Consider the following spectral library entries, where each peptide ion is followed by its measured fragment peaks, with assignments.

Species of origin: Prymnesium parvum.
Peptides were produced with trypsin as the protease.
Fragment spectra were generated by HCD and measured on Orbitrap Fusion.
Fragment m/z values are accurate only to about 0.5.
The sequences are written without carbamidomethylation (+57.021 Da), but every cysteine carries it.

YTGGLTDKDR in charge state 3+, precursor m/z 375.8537
<p m="110.09" h="3"/>, <p m="112.19" h="3"/>, <p m="113.14" h="2"/>, <p m="115.09" h="3"/>, <p m="119.10" h="13"/>,
<p m="120.12" h="10"/>, <p m="127.15" h="2"/>, <p m="129.17" h="12"/>, <p m="130.12" h="4"/>, <p m="131.18" h="6"/>,
<p m="135.82" h="6"/>, <p m="136.13" h="100"/> imm Y, <p m="136.53" h="2"/>, <p m="141.11" h="2"/>, <p m="143.12" h="8"/>,
<p m="147.10" h="6"/>, <p m="158.11" h="4"/> y_1-NH3, <p m="159.06" h="10"/>, <p m="169.15" h="2"/>, <p m="171.12" h="4"/>,
<p m="174.10" h="2"/>, <p m="175.15" h="23"/> y_1, <p m="176.11" h="3"/>, <p m="187.17" h="2"/>, <p m="192.15" h="22"/>,
<p m="198.09" h="3"/>, <p m="199.17" h="1"/>, <p m="202.08" h="4"/>, <p m="209.04" h="2"/>, <p m="215.14" h="2"/>,
<p m="216.07" h="13"/>, <p m="217.19" h="1"/>, <p m="221.03" h="2"/>, <p m="226.16" h="3"/>, <p m="228.26" h="3"/>,
<p m="231.06" h="2"/>, <p m="237.16" h="8"/> a_2, <p m="244.20" h="3"/>, <p m="247.13" h="2"/>, <p m="254.10" h="1"/>,
<p m="262.14" h="1"/>, <p m="272.08" h="2"/> y_2-H2O, <p m="290.14" h="5"/> y_2, <p m="301.22" h="3"/>, <p m="317.73" h="5"/> y_5 2+,
<p m="329.30" h="2"/>, <p m="373.21" h="3"/>, <p m="388.25" h="1"/>, <p m="393.70" h="3"/>, <p m="402.80" h="2"/>,
<p m="418.22" h="21"/> y_3, <p m="422.22" h="2"/>, <p m="431.22" h="4"/> y_8 2+, <p m="460.26" h="2"/>, <p m="515.26" h="1"/>,
<p m="516.26" h="2"/> y_4-NH3, <p m="533.27" h="15"/> y_4, <p m="590.37" h="2"/>, <p m="616.32" h="4"/> y_5-H2O, <p m="617.30" h="2"/>,
<p m="634.36" h="30"/> y_5, <p m="747.48" h="3"/> y_6, <p m="804.46" h="5"/> y_7, <p m="861.47" h="5"/> y_8
Confidence in the match: 0.99